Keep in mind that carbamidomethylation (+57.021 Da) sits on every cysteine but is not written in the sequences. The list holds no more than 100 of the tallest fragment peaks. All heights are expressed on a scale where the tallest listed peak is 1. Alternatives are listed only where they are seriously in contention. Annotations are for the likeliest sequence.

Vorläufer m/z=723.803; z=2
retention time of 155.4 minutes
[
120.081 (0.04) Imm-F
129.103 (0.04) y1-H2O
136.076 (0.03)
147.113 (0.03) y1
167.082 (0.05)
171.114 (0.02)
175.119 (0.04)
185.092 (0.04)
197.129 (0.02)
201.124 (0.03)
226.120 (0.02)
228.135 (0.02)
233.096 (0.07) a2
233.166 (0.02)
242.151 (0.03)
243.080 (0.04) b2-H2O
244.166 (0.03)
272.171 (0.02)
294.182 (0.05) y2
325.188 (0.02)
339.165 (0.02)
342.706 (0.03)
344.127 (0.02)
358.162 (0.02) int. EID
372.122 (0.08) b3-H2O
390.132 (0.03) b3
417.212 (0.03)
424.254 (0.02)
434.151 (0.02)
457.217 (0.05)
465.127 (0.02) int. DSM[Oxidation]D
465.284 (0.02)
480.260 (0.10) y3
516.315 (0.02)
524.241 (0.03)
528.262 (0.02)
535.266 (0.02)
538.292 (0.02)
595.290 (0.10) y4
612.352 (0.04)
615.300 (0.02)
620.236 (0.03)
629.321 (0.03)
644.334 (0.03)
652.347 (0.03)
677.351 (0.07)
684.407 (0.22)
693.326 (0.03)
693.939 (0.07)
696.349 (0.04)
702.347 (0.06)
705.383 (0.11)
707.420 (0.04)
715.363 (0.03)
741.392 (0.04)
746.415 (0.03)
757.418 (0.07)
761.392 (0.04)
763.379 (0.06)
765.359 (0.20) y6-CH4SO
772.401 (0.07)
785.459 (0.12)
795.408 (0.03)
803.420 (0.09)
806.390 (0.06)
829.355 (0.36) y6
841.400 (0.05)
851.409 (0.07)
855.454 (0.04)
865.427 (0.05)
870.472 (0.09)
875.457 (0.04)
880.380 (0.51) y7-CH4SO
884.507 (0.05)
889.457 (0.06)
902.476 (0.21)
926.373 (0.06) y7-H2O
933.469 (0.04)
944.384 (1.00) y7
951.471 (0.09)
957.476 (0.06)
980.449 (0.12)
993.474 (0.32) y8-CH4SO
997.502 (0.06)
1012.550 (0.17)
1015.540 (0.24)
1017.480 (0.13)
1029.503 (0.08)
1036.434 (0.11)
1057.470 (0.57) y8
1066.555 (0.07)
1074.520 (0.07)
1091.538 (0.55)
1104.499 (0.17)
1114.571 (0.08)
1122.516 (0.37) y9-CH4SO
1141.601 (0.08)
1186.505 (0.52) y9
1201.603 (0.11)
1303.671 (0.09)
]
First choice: EMEIDSM[Oxidation]DWFK (prob. 0.99)
Modifications: oxidation on M7
Molecular formula: C63H91N13O22S2
Intensity explained: 47%
Bond coverage: 8 of 10
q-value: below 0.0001
Protein's organism: Toxoplasma gondii
Measured neutral mass: 1445.591 Da
Order not fixed by the main ion series: E1-M2, S6-M7

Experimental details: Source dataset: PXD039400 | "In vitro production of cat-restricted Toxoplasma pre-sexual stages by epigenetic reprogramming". Organisms in this study: Homo sapiens and Toxoplasma gondii RH. The study tests whether the transcription factors AP2XII-1 and AP2XI-2 repress merozoite genes in Toxoplasma tachyzoites. Human fibroblasts were infected with an RH strain in which both factors carry auxin-inducible degrons. The cells were treated with indole-3-acetic acid for 24, 32 or 48 h or mock-treated, and whole-proteome changes were measured in three biological replicates per condition. Sample details: strain: RH AP2XII-1 mAID / AP2XI-2 mAID; material: infected human foreskin fibroblast cells; genotype: AP2XII-1 and AP2XI-2 conditional double knockdown (auxin-inducible degron); treatment: indole-3-acetic acid (AP2 depletion); time: 48 h; medium: DMEM with 10% fetal bovine serum. Protease: trypsin. Instrument = Q Exactive HF.